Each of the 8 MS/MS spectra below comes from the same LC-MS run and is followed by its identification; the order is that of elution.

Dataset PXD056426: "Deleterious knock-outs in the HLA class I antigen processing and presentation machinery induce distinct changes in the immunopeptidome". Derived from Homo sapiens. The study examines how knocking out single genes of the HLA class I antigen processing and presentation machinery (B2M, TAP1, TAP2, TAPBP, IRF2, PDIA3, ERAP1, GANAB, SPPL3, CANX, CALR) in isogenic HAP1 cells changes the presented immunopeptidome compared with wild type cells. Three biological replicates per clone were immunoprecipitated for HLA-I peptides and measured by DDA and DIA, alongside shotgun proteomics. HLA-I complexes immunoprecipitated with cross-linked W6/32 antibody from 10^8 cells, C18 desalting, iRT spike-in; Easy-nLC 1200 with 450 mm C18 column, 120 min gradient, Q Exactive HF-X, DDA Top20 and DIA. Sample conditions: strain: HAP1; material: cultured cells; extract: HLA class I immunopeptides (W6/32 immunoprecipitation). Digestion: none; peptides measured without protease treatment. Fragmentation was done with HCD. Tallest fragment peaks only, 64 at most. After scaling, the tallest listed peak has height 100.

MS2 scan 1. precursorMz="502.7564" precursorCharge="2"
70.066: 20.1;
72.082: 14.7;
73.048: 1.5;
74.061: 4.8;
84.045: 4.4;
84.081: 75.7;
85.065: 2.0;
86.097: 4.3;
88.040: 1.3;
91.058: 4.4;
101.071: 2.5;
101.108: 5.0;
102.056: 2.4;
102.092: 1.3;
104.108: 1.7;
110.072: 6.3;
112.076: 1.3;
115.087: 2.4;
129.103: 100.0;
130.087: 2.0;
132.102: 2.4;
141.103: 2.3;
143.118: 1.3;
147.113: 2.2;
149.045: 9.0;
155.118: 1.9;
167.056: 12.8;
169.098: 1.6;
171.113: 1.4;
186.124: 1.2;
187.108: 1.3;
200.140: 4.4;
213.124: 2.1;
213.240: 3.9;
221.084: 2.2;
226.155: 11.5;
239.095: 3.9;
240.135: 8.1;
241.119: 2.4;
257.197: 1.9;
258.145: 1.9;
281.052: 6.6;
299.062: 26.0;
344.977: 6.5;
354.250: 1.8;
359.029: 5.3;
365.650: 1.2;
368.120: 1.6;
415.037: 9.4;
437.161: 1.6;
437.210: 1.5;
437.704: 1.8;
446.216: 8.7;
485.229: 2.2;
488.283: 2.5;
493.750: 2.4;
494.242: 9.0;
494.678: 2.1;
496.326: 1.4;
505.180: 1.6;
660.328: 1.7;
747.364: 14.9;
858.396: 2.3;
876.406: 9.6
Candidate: KESGDREAL
Assignment confidence: good
Other possibilities: nothing close
Molecular formula: C40H69N13O17
Precursor error: +4.8 ppm
Bonds covered: 5 of 8
Source protein: Ketosamine-3-kinase (FN3KRP, Q9HA64)
Residues: 182-190
Observed mass: 1003.498 Da
Identified fragments: 84.081 [immonium K-NH3] | 747.364 [y7] | 876.406 [y8] | 494.242 [precursor-NH3++] | 240.135 [b2-H2O] | 101.108 [a1] | 84.045 [immonium E-H2O] | 86.097 [immonium L/I] | 488.283 [y4] | 102.056 [immonium E] | 493.750 [precursor-H2O++] | 132.102 [y1] | 241.119 [b2-NH3] | 858.396 [y8-H2O] | 258.145 [b2] | 660.328 [y6] | 437.210 [b8++] | 88.040 [immonium D]

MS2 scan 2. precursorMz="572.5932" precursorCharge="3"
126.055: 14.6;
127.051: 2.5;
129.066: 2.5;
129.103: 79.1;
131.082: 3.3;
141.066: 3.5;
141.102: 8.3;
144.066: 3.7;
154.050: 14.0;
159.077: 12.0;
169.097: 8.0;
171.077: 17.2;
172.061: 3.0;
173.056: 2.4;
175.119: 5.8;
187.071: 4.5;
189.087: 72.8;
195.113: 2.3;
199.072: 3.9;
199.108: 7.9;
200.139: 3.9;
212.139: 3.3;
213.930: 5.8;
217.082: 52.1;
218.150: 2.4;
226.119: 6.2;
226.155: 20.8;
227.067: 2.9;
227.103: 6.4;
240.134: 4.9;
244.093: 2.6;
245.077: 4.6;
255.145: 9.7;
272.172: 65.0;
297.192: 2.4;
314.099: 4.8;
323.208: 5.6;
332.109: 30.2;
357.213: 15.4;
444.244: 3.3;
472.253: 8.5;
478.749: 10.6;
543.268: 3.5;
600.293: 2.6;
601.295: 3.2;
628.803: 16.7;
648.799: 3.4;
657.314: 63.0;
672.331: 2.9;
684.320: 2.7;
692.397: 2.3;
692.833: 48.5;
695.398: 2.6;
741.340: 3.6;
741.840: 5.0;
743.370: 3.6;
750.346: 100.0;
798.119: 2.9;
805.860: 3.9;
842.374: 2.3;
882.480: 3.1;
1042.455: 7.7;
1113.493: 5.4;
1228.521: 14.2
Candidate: SEDAGGNEGRAAEAEPR
Assignment confidence: firm
Other possibilities: nothing close
Molecular formula: C66H106N24O30
Precursor error: +4.1 ppm
Bonds covered: 13 of 16
Source protein: Eukaryotic translation initiation factor 3 subunit B (EIF3B, P55884)
Residues: 125-141
Observed mass: 1714.758 Da
Identified fragments: 750.346 [y15++] | 189.087 [a2] | 272.172 [y2] | 657.314 [y13++] | 217.082 [b2] | 692.833 [y14++] | 332.109 [b3] | 628.803 [y12++] | 159.077 [internal DA-CO] | 478.749 [y9++] | 255.145 [y2-NH3] | 472.253 [y4] | 199.108 [internal EP-CO] | 227.103 [internal EP] | 175.119 [y1] | 741.840 [y15-NH3++] | 314.099 [b3-H2O] | 245.077 [internal ED] | 187.071 [internal DA] | 805.860 [y16-H2O++] | 199.072 [b2-H2O] | 743.370 [y7] | 741.340 [y15-H2O++] | 543.268 [y10++] | 648.799 [y13-NH3++] | 601.295 [y5] | 227.067 [internal ED-H2O] | 672.331 [y6] | 684.320 [y14-NH3++] | 244.093 [internal NE] | 600.293 [y11++] | 129.066 [internal AG]

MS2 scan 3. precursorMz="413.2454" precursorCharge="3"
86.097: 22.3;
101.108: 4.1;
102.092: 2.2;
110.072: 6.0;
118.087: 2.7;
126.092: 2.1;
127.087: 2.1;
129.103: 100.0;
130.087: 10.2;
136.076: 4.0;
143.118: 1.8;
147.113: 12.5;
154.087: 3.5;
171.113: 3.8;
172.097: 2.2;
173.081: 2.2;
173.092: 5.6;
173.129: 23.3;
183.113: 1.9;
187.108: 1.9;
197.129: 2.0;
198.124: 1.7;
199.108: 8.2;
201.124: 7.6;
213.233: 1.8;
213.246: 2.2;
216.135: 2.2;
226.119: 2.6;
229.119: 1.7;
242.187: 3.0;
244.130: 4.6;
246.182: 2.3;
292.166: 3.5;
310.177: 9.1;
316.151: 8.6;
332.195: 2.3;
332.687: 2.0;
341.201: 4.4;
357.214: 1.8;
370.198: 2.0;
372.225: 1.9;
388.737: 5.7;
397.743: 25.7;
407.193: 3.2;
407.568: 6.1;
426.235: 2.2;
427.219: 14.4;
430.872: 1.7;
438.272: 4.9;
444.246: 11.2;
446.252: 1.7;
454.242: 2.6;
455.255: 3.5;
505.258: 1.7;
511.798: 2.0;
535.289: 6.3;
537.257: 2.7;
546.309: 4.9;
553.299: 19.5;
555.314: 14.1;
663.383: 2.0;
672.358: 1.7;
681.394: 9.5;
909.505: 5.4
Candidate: KSIDLKDKYK
Assignment confidence: firm
Other possibilities: nothing close
Molecular formula: C56H96N14O17
Precursor error: +5.3 ppm
Bonds covered: 9 of 9
Source protein: 60 kDa heat shock protein, mitochondrial (HSPD1, P10809)
Residues: 82-91
Observed mass: 1236.714 Da
Identified fragments: 129.103 [y1-H2O] | 397.743 [y6++] | 173.129 [internal SI-CO] | 86.097 [immonium L/I] | 553.299 [y4] | 427.219 [b4-NH3] | 555.314 [y9++] | 147.113 [y1] | 444.246 [b4] | 130.087 [y1-NH3] | 681.394 [y5] | 310.177 [y2] | 316.151 [internal SID] | 199.108 [b2-NH3] | 201.124 [internal SI] | 535.289 [y4-H2O] | 407.568 [precursor-NH3+++] | 388.737 [y6-H2O++] | 909.505 [y7] | 438.272 [y3] | 546.309 [b9++] | 244.130 [internal KD] | 341.201 [y5++] | 101.108 [a1] | 136.076 [immonium Y] | 292.166 [y2-H2O] | 455.255 [y7++] | 407.193 [internal DKY] | 242.187 [internal LK] | 332.195 [y5-H2O++] | 216.135 [b2] | 426.235 [b4-H2O] | 663.383 [y5-H2O] | 332.687 [y5-NH3++] | 511.798 [y8++] | 372.225 [internal KDK] | 183.113 [internal SI-H2O] | 357.214 [internal DLK] | 446.252 [y7-H2O++] | 198.124 [b2-H2O] | 229.119 [internal ID]

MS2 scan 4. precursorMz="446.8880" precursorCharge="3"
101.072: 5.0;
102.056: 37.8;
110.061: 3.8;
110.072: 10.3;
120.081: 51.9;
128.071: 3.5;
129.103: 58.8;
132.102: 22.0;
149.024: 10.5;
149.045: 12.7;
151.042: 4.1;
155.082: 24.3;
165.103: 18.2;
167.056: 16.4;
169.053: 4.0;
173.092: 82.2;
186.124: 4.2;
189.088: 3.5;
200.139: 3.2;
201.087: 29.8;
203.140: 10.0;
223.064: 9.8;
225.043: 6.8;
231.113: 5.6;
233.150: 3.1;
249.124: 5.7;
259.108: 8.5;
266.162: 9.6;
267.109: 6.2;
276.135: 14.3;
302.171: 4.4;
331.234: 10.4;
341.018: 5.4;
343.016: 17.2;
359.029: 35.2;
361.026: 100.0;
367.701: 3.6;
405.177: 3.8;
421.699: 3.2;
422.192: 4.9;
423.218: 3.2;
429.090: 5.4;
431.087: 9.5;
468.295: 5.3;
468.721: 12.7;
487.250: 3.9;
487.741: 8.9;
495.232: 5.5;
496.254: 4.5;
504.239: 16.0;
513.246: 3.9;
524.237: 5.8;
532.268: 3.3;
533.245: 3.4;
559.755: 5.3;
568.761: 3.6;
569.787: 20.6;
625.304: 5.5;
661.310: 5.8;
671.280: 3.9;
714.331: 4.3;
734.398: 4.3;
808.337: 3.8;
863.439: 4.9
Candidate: AEFQEHEHALK
Assignment confidence: firm
Other possibilities: nothing close
Molecular formula: C59H87N17O19
Precursor error: +4.3 ppm
Bonds covered: 6 of 10
Source protein: RNA-binding protein 28 (RBM28, Q9NW13)
Residues: 545-555
Observed mass: 1337.642 Da
Identified fragments: 173.092 [a2] | 129.103 [y1-H2O] | 120.081 [immonium F] | 102.056 [immonium E] | 201.087 [b2] | 569.787 [y9++] | 331.234 [y3] | 110.072 [immonium H] | 487.741 [y8-NH3++] | 625.304 [y10-H2O++] | 468.295 [y4] | 101.072 [immonium Q] | 863.439 [y7] | 496.254 [y8++] | 734.398 [y6] | 487.250 [y8-H2O++] | 405.177 [internal EFQ] | 367.701 [y6++] | 423.218 [y7-H2O++]

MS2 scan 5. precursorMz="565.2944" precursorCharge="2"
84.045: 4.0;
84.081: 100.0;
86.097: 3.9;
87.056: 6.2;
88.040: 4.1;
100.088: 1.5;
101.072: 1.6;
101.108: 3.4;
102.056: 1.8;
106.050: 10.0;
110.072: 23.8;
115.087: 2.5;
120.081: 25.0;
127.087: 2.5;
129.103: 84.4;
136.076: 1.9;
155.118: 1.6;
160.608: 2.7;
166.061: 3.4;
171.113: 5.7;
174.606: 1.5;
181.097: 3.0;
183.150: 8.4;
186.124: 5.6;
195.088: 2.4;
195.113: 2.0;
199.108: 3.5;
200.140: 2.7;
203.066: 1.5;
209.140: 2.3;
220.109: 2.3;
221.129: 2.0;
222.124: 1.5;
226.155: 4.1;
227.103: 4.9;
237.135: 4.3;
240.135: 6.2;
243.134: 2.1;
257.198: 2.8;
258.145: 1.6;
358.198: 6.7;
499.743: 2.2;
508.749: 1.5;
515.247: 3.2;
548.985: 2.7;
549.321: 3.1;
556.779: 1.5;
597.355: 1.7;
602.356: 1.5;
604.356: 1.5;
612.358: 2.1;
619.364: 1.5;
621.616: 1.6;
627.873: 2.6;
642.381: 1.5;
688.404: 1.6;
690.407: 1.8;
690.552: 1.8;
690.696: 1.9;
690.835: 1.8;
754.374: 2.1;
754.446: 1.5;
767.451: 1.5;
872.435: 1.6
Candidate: KEAEGKEPEL
Assignment confidence: good
Other possibilities: nothing close
Molecular formula: C48H80N12O19
Precursor error: +7.1 ppm
Bonds covered: 4 of 9
Source protein: IQ calmodulin-binding motif-containing protein 1 (IQCB1, Q15051)
Residues: 528-537
Observed mass: 1128.574 Da
Identified fragments: 84.081 [immonium K-NH3] | 358.198 [y3] | 240.135 [b2-H2O] | 84.045 [immonium E-H2O] | 86.097 [immonium L/I] | 101.108 [a1] | 515.247 [b5] | 499.743 [b9++] | 243.134 [y2-H2O] | 754.374 [b7-H2O] | 102.056 [immonium E] | 258.145 [b2] | 872.435 [y8] | 556.779 [precursor-NH3++]

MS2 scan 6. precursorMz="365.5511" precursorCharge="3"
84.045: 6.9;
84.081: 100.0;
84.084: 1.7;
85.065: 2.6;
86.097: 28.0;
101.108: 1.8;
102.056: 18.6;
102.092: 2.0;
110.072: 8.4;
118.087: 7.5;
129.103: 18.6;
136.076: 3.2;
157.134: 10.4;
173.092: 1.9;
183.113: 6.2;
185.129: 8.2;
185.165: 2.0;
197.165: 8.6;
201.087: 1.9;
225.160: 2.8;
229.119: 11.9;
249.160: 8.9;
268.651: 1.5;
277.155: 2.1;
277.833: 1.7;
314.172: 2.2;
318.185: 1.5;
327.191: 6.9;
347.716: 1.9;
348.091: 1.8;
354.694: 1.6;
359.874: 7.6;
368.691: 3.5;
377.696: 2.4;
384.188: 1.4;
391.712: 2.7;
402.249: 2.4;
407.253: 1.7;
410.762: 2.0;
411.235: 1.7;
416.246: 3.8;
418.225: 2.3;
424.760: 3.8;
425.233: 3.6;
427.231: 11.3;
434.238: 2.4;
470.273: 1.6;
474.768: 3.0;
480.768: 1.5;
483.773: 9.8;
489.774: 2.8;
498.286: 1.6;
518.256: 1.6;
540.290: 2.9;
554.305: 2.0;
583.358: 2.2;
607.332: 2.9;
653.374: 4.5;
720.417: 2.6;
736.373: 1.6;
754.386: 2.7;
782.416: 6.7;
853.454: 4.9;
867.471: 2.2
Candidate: KLAEIRHEV
Assignment confidence: firm
Other possibilities: nothing close
Molecular formula: C48H83N15O14
Precursor error: +6.5 ppm
Bonds covered: 8 of 8
Source protein: Zinc finger MYM-type protein 5 (ZMYM5, Q9UJ78)
Residues: 343-351
Observed mass: 1093.631 Da
Identified fragments: 84.081 [immonium K-NH3] | 86.097 [immonium L/I] | 102.056 [immonium E] | 229.119 [y2-H2O] | 427.231 [y7++] | 483.773 [y8++] | 110.072 [immonium H] | 359.874 [precursor-NH3+++] | 118.087 [y1] | 84.045 [immonium E-H2O] | 327.191 [y5++] | 782.416 [y6] | 853.454 [y7] | 653.374 [y5] | 424.760 [b7++] | 416.246 [b7-NH3++] | 474.768 [y8-H2O++] | 540.290 [y4] | 225.160 [b2-NH3] | 391.712 [y6++] | 418.225 [y7-H2O++] | 314.172 [internal LAE] | 347.716 [b6-NH3++] | 101.108 [a1] | 407.253 [internal IRH] | 470.273 [internal AEIR] | 480.768 [b8-NH3++] | 318.185 [y5-H2O++] | 384.188 [y3]

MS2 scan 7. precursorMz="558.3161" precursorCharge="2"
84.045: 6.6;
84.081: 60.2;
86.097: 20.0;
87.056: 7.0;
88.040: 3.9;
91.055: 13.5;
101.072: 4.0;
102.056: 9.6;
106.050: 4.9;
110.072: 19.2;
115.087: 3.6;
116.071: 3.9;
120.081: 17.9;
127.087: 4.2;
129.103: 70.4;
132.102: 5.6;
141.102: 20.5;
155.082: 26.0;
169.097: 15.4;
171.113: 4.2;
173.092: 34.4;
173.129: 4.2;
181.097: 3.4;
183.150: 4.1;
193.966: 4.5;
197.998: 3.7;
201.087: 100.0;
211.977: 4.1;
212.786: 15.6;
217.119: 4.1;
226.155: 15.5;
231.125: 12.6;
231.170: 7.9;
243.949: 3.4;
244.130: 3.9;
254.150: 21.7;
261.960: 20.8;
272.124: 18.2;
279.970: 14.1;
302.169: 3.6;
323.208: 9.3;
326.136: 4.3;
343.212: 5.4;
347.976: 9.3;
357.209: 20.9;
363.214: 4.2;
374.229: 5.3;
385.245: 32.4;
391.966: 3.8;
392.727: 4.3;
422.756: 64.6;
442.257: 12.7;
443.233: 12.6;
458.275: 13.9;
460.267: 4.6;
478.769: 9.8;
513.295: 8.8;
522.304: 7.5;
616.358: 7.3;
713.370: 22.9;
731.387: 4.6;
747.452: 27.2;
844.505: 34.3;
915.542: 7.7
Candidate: AEAPPKHPGVL
Assignment confidence: firm
Other possibilities: nothing close
Molecular formula: C51H82N14O14
Precursor error: +3.7 ppm
Bonds covered: 7 of 10
Source protein: BAG family molecular chaperone regulator 3 (BAG3, O95817)
Residues: 413-423
Observed mass: 1114.618 Da
Identified fragments: 201.087 [b2] | 422.756 [y8++] | 84.081 [immonium K-NH3] | 173.092 [a2] | 844.505 [y8] | 385.245 [y4] | 747.452 [y7] | 155.082 [internal PG] | 713.370 [b7-H2O] | 254.150 [internal PGV] | 141.102 [internal AP-CO] | 86.097 [immonium L/I] | 110.072 [immonium H] | 272.124 [b3] | 226.155 [internal PK] | 169.097 [internal AP] | 458.275 [y9++] | 443.233 [b9++] | 102.056 [immonium E] | 323.208 [internal PPK] | 231.170 [y2] | 915.542 [y9] | 522.304 [y5] | 616.358 [internal PKHPGV] | 84.045 [immonium E-H2O] | 132.102 [y1] | 374.229 [y7++] | 460.267 [internal PPKH] | 731.387 [b7] | 127.087 [internal PG-CO] | 363.214 [internal PKH] | 244.130 [a3]

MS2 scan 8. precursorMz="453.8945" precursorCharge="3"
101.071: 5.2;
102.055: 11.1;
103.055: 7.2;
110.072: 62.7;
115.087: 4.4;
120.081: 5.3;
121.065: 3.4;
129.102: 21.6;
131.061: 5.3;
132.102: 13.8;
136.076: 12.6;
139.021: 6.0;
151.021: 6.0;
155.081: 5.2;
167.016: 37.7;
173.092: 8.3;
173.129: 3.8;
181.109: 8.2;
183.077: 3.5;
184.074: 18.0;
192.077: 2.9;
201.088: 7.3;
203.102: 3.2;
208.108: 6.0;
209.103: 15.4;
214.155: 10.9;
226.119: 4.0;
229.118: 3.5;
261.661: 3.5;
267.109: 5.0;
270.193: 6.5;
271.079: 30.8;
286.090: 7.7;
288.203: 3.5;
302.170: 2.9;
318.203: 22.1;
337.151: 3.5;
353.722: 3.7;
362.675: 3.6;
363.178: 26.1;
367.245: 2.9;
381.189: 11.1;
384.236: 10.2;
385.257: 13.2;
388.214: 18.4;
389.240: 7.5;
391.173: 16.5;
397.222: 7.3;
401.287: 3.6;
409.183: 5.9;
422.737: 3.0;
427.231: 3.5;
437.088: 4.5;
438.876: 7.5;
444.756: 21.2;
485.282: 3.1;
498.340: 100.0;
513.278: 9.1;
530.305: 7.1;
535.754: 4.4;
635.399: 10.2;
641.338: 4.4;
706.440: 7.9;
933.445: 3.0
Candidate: RLNEQYEHASI
Assignment confidence: firm
Other possibilities: nothing close
Molecular formula: C58H90N18O20
Precursor error: +2.8 ppm
Bonds covered: 7 of 10
Source protein: Caprin-1 (CAPRIN1, Q14444)
Residues: 202-212
Observed mass: 1358.662 Da
Identified fragments: 110.072 [immonium H] | 132.102 [y1] | 136.076 [immonium Y] | 102.055 [immonium E] | 384.236 [b3] | 513.278 [b4] | 270.193 [b2] | 101.071 [immonium Q] | 641.338 [b5] | 535.754 [b8++] | 427.231 [y4] | 485.282 [a4] | 933.445 [b7]